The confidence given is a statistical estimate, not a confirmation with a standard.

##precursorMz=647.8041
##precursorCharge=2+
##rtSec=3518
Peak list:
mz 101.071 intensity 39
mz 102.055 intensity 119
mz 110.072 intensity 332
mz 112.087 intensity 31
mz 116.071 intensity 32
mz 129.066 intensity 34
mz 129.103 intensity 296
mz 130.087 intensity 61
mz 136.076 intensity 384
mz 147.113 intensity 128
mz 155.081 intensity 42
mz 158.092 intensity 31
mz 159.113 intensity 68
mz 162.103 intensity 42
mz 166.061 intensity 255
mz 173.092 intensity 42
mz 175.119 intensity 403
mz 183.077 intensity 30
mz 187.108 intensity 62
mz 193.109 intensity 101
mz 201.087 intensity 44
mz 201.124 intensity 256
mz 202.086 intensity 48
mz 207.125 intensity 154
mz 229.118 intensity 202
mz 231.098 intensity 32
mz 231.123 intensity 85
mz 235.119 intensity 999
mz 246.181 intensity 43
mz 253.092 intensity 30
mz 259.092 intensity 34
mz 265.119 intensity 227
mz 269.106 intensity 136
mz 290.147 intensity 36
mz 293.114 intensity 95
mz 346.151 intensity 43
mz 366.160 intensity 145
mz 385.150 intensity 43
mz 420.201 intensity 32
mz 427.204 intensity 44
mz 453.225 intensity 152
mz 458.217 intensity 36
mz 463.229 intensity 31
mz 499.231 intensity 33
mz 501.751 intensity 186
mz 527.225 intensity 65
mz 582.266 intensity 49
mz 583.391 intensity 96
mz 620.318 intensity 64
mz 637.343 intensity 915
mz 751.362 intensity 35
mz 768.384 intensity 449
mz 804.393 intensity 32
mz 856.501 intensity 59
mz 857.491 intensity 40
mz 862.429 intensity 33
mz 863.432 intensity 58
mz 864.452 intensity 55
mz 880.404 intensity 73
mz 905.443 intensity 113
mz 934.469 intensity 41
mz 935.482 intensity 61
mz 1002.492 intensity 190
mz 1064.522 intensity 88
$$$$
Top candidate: YEPHMPLHDR, 99%
Elemental formula: C57H83N17O16S
Theoretical neutral mass: 1293.5924 Da
Error: +0.9 ppm
Intensity explained: 66%
Organism: Bordetella bronchiseptica
Marked peaks: {"175.12": "y1", "290.15": "y2", "427.20": "y3", "637.34": "y5", "768.38": "y6", "905.44": "y7", "453.23": "y7++", "1002.49": "y8", "501.75": "y8++", "293.11": "b2", "527.23": "b4", "158.09": "y1-NH3", "620.32": "y5-NH3", "751.36": "y6-NH3", "265.12": "a2", "499.23": "a4", "207.13": "internal PH-CO", "235.12": "internal PH", "253.09": "internal HD", "269.11": "internal HM", "366.16": "internal PHM", "463.23": "internal PLHD", "102.06": "imm E", "110.07": "imm H", "112.09": "imm R-NH3", "136.08": "imm Y"}

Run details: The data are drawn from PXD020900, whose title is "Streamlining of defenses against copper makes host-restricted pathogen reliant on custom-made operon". The sample comes from Bordetella bronchiseptica. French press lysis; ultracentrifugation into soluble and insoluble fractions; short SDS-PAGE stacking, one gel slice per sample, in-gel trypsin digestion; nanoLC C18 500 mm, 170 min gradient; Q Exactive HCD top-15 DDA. Conditions of this sample: material: cells; medium: Stainer-Scholte medium. The sample was digested using trypsin. Instrument = Q Exactive.